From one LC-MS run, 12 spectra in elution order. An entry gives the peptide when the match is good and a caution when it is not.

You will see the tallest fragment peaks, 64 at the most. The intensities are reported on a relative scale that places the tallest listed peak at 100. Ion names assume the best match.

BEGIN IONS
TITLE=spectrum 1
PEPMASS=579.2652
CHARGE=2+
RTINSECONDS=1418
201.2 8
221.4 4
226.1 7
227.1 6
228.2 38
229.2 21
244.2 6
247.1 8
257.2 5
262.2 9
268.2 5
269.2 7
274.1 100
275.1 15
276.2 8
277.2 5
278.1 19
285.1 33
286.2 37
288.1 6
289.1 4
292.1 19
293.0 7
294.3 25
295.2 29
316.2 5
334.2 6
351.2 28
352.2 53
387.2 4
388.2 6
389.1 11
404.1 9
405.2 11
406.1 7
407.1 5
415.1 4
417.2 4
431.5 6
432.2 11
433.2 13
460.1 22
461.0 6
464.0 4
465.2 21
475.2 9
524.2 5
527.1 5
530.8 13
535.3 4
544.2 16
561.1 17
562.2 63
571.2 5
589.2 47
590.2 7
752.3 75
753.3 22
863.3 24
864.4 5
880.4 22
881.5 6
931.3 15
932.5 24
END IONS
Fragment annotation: 274.1 y2 | 460.1 y4 | 589.2 y5 | 295.2 y5++ | 752.3 y6 | 880.4 y7 | 278.1 b3 | 406.1 b4 | 257.2 y2-NH3 | 571.2 y5-H2O | 388.2 b4-H2O | 389.1 b4-NH3 or y3 | 461.0 y4 M+1 | 590.2 y5 M+1 | 753.3 y6 M+1 | 881.5 y7 M+1
Best candidate: GGYQYEADVR
Match confidence: near certain
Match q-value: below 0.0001

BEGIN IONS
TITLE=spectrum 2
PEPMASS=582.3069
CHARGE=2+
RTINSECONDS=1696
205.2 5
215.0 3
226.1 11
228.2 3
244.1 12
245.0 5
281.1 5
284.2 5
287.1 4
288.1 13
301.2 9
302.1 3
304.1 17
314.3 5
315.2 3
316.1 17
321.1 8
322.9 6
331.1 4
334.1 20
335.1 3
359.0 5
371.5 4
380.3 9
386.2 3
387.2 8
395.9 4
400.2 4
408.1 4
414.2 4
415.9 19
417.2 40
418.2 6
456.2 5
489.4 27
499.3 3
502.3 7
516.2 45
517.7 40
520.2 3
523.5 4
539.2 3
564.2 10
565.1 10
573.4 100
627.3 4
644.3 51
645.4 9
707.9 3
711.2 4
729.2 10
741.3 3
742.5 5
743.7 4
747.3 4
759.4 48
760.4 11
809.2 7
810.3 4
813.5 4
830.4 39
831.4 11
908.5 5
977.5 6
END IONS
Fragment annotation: 304.1 y2 | 417.2 y3 | 516.2 y4 | 644.3 y5 | 759.4 y6 | 380.3 y6++ | 830.4 y7 | 415.9 y7++ | 977.5 y8 | 489.4 y8++ | 517.7 y9++ | 334.1 b3 | 520.2 b5 | 747.3 b7 | 287.1 y2-NH3 | 400.2 y3-NH3 | 499.3 y4-NH3 | 627.3 y5-NH3 | 741.3 y6-H2O | 813.5 y7-NH3 | 316.1 b3-H2O | 387.2 b4-H2O | 729.2 b7-H2O | 573.4 parent-H2O++ | 418.2 y3 M+1 | 645.4 y5 M+1 | 760.4 y6 M+1 | 831.4 y7 M+1
Best candidate: EGFADKVIER
Match confidence: near certain
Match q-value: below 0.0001

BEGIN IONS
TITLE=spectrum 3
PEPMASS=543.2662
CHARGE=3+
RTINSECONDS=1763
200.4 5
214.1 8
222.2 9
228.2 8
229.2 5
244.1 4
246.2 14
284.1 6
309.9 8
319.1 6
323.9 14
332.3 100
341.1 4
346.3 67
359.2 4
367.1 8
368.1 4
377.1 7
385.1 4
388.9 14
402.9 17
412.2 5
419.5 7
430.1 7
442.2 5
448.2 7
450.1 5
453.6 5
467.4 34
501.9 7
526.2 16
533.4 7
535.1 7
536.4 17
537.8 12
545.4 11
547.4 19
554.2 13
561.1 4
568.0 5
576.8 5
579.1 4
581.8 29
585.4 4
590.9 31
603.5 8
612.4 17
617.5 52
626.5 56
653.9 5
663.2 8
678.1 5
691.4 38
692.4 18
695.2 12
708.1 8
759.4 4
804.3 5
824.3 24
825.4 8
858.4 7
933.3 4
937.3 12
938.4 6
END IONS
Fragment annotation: 246.2 y2 | 377.1 y3 | 448.2 y4 | 535.1 y5 | 695.2 y6 | 824.3 y7 | 937.3 y8 | 537.8 y9++ | 214.1 b2 | 554.2 b5 | 691.4 b6 | 346.3 b6++ | 804.3 b7 | 402.9 b7++ | 933.3 b8 | 467.4 b8++ | 547.4 b9++ | 590.9 b10++ | 626.5 b11++ | 228.2 y2-H2O | 581.8 b10-H2O++ | 617.5 b11-H2O++ | 526.2 a5 | 663.2 a6 | 692.4 b6 M+1 | 825.4 y7 M+1 | 938.4 y8 M+1
Best candidate: GRPGWHIEC[+57.0215]SAMVK
Match confidence: near certain
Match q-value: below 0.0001

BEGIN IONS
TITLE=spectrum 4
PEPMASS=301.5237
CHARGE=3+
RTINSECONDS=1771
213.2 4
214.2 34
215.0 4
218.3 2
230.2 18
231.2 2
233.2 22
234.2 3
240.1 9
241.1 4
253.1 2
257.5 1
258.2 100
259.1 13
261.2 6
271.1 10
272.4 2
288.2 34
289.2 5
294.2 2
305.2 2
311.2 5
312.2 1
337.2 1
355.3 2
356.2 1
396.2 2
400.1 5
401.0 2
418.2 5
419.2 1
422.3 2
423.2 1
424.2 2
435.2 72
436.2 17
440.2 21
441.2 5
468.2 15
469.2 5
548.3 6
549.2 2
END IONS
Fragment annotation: 288.2 y2 | 435.2 y3 | 548.3 y4 | 258.2 b2 | 355.3 b3 | 468.2 b4 | 271.1 y2-NH3 | 418.2 y3-NH3 | 240.1 b2-H2O | 230.2 a2 | 419.2 y3-NH3 M+1 | 436.2 y3 M+1 | 469.2 b4 M+1 | 549.2 y4 M+1
Best candidate: RTPLFIR
Match confidence: very likely
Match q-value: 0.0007

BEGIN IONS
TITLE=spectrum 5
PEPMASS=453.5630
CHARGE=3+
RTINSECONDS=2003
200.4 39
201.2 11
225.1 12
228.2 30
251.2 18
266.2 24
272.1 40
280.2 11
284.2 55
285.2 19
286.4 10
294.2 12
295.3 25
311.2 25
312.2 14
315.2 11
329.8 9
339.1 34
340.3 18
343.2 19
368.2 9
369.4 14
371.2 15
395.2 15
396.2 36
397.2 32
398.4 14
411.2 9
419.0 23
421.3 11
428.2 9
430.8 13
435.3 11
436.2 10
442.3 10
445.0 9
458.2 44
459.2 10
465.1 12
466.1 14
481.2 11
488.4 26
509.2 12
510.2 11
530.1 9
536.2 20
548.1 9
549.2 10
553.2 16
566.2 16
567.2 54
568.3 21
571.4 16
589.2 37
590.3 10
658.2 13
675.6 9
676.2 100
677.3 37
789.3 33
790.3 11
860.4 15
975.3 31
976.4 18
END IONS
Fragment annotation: 284.2 y2 | 371.2 y3 | 458.2 y4 | 589.2 y5 | 295.3 y5++ | 676.2 y6 | 339.1 y6++ | 789.3 y7 | 395.2 y7++ | 860.4 y8 | 430.8 y8++ | 975.3 y9 | 488.4 y9++ | 566.2 y11++ | 228.2 b2 | 266.2 y2-H2O | 481.2 b5-H2O | 459.2 y4 M+1 | 590.3 y5 M+1 | 677.3 y6 M+1 | 790.3 y7 M+1 | 976.4 y9 M+1
Best candidate: NLGVDALSMSSHK
Match confidence: near certain
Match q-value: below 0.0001

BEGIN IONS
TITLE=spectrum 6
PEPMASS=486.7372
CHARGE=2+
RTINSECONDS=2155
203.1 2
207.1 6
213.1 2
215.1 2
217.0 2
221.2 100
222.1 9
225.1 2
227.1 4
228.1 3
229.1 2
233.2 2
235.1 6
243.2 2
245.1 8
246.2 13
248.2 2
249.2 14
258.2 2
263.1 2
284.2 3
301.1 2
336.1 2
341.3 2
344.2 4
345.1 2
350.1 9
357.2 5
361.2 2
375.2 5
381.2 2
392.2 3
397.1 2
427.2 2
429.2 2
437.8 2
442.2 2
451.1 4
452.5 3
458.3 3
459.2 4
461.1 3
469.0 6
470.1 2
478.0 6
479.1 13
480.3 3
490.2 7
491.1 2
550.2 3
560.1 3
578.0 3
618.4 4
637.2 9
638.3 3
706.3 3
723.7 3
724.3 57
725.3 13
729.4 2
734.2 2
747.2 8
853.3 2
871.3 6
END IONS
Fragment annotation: 246.2 y2 | 375.2 y3 | 490.2 y4 | 637.2 y5 | 724.3 y6 | 871.3 y7 | 249.2 b2 | 336.1 b3 | 357.2 y3-H2O | 706.3 y6-H2O | 221.2 a2 | 491.1 y4 M+1 | 638.3 y5 M+1 | 725.3 y6 M+1
Best candidate: TFSFDEVK
Match confidence: near certain
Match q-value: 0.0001

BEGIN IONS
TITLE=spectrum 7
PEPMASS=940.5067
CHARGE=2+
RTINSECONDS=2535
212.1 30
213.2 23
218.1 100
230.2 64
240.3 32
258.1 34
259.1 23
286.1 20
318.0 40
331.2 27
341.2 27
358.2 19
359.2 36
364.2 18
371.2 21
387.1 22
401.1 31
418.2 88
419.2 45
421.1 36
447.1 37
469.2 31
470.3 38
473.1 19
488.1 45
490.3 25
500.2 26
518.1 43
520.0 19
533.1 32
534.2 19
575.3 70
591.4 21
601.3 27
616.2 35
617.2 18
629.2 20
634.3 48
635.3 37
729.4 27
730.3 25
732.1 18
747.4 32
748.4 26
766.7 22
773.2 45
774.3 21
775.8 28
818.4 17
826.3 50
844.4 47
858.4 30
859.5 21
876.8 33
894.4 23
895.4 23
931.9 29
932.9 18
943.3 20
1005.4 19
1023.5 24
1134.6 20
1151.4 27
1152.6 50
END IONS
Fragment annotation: 218.1 y2 | 331.2 y3 | 418.2 y4 | 533.1 y5 | 634.3 y6 | 747.4 y7 | 894.4 y8 | 1151.4 y10 | 230.2 b2 | 358.2 b3 | 616.2 b5 | 729.4 b6 | 858.4 b7 | 732.1 b12++ | 1134.6 y10-NH3 | 212.1 b2-H2O | 341.2 b3-NH3 | 469.2 b4-H2O | 470.3 b4-NH3 | 617.2 b5 M+1 | 859.5 b7 M+1
Best candidate: KTKEEIEQFLTDSLAK
Match confidence: near certain
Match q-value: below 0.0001

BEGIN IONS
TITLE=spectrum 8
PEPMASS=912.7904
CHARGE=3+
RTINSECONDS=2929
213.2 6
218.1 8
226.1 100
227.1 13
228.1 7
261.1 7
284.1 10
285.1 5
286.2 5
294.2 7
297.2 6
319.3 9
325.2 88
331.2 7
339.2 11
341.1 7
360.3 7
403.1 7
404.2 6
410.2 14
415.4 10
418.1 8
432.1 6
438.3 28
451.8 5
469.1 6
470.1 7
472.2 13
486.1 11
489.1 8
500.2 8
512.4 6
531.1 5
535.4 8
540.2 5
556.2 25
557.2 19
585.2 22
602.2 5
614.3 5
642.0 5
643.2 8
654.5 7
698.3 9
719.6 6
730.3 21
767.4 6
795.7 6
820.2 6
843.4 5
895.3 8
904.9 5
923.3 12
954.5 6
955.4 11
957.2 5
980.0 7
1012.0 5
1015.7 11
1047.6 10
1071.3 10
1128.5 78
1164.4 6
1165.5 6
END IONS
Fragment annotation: 218.1 y2 | 331.2 y3 | 556.2 y5 | 360.3 y6++ | 1164.4 y11 | 767.4 y14++ | 795.7 y15++ | 955.4 y19++ | 284.1 b3 | 923.3 b19++ | 1128.5 b12-H2O | 698.3 b7-NH3 or y21+++
Best candidate: LIGFNVAIGGGM[+15.9949]GMTHGDTATYPQLAK
Match confidence: likely
Next best: LIGFNVAIGGGMGM[+15.9949]THGDTATYPQLAK, long shot
The peaks do not settle the modification site.

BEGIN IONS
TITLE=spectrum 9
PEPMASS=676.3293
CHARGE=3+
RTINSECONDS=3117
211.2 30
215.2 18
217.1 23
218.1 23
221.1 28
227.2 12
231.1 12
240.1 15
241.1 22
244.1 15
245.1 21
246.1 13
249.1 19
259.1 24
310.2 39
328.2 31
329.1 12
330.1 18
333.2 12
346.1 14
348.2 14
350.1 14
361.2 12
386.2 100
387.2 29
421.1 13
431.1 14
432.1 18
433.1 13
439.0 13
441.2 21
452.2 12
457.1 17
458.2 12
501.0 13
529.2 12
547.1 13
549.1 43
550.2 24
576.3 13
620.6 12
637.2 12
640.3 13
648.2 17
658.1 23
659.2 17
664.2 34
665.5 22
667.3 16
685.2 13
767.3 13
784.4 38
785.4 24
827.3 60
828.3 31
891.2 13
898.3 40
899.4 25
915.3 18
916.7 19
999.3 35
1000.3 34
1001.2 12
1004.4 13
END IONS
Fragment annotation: 386.2 y4 | 549.1 y5 | 664.2 y6 | 827.3 y7 | 898.3 y8 | 999.3 y9 | 217.1 b2 | 346.1 b3 | 685.2 b6 | 784.4 b7 | 915.3 b8 | 457.1 b4-H2O | 387.2 y4 M+1 | 785.4 b7 M+1 | 828.3 y7 M+1 | 899.4 y8 M+1
Best candidate: ESEEPIVMLTAYDYPAAK
Match confidence: near certain
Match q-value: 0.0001

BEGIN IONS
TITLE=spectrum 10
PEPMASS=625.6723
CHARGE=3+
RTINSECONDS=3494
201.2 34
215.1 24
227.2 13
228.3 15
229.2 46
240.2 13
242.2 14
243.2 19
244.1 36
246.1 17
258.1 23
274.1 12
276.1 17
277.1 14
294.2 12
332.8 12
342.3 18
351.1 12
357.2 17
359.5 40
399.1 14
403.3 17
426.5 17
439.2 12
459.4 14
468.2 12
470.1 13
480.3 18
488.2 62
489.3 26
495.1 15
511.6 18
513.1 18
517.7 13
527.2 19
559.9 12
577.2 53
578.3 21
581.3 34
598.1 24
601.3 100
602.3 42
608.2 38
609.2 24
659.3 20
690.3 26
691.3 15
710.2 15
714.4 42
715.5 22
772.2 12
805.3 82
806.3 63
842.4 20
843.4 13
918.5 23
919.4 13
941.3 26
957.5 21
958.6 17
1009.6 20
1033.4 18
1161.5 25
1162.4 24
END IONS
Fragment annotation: 246.1 y2 | 488.2 y4 | 601.3 y5 | 714.4 y6 | 842.4 y7 | 957.5 y8 | 577.2 b5 | 690.3 b6 | 805.3 b7 | 403.3 b7++ | 918.5 b8 | 1033.4 b9 | 517.7 b9++ | 1161.5 b10 | 581.3 b10++ | 489.3 y4 M+1 | 578.3 b5 M+1 | 602.3 y5 M+1 | 691.3 b6 M+1 | 715.5 y6 M+1 | 843.4 y7 M+1 | 919.4 b8 M+1
Best candidate: RAGYEIDIDQLIELAR
Match confidence: near certain
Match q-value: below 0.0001

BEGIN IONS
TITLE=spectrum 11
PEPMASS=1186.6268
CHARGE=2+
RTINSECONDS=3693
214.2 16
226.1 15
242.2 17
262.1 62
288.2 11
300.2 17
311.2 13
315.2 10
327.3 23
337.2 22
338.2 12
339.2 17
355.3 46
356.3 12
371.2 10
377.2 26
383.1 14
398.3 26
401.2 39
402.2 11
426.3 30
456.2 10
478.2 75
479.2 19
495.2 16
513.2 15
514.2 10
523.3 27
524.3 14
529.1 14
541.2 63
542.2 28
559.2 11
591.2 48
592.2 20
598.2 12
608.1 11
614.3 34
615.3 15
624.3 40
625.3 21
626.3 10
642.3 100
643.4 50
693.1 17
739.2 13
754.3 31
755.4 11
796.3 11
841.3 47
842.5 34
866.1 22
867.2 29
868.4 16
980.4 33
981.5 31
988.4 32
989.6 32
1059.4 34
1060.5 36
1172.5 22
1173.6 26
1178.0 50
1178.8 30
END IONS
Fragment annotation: 262.1 y2 | 377.2 y3 | 478.2 y4 | 591.2 y5 | 754.3 y6 | 841.3 y7 | 988.4 y8 | 1059.4 y9 | 1172.5 y10 | 866.1 y16++ | 242.2 b2 | 355.3 b3 | 426.3 b4 | 541.2 b5 | 642.3 b6 | 739.2 b7 | 796.3 b8 | 980.4 b10 | 337.2 b3-H2O | 523.3 b5-H2O | 624.3 b6-H2O | 214.2 a2 | 327.3 a3 | 398.3 a4 | 513.2 a5 | 614.3 a6 | 1178.0 parent-H2O++ | 356.3 b3 M+1 | 479.2 y4 M+1 | 542.2 b5 M+1 | 592.2 y5 M+1 | 643.4 b6 M+1 | 755.4 y6 M+1
Best candidate: KIIADTPGAIGYLAFSYLTDDK
Match confidence: near certain
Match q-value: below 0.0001

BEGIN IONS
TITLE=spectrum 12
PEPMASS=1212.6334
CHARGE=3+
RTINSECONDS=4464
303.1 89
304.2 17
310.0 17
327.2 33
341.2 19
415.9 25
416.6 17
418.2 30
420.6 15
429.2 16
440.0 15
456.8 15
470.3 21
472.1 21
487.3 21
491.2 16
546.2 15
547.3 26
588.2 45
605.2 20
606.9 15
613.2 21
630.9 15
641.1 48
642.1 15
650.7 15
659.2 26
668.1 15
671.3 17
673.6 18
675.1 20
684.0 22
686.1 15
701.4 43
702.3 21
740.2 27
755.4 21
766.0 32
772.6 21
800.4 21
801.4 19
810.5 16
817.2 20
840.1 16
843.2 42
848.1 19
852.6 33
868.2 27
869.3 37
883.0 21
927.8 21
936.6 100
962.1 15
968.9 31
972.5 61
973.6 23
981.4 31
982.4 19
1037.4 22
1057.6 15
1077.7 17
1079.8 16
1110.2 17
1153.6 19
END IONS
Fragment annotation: 303.1 y2 | 418.2 y3 | 546.2 y4 | 659.2 y5 | 843.2 y7 | 972.5 y8 | 852.6 y15++ | 936.6 y17++ | 429.2 b5 | 641.1 b7 | 868.2 b9 | 981.4 b10 | 491.2 b10++ | 605.2 b13++ | 766.0 b16++ | 883.0 b18++ | 755.4 b8 or y6-NH3 | 642.1 b7 M+1 | 973.6 y8 M+1 | 982.4 b10 M+1
Best candidate: KGGGEIVNLLGNGSAYYAPAASLTEMVEAILKDQR
Match confidence: near certain
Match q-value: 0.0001

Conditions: Taxon: Bacillus subtilis subsp. subtilis NCIB 3610 = ATCC 6051 = DSM 10. Sample conditions: strain: NCIB 3610; material: pellicle biofilm cells; time: 32 h. Protein digestion was performed with trypsin. Precursor fragmentation: HCD. Fragment tolerance: 0.5 m/z.